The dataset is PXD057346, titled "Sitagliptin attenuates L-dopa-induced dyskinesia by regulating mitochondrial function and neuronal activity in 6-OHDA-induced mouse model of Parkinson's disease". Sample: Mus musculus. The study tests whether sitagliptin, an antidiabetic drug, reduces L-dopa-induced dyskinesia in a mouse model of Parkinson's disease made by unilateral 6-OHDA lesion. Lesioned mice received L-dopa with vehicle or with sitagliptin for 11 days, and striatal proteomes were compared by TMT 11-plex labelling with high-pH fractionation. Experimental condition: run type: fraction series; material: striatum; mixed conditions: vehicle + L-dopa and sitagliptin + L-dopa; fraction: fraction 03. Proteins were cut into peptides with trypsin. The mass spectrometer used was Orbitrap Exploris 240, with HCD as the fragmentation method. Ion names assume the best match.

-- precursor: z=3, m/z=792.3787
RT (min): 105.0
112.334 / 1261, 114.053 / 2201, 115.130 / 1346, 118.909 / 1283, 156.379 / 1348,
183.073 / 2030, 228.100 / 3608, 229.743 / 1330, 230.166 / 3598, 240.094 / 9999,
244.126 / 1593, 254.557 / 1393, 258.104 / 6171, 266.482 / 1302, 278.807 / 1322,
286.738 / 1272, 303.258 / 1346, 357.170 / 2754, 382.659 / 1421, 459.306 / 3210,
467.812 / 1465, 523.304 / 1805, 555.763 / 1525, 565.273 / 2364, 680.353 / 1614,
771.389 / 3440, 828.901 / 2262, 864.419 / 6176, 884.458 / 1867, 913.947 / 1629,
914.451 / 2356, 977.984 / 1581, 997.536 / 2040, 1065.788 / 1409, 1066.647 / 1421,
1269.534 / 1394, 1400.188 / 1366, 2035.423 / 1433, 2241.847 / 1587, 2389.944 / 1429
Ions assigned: 523.30 -> y2, 114.05 -> b1, 258.10 -> b3, 357.17 -> b4, 680.35 -> y8-H2O++, 183.07 -> b2-H2O, 240.09 -> b3-H2O
Interpretation: [Acetyl]-ASGVQVADEVC[Carbamidomethyl]RIFYDM[Oxidation]K[TMT6plex], 0.60; or something unlisted, 0.40
Neutral mass: 2374.114 Da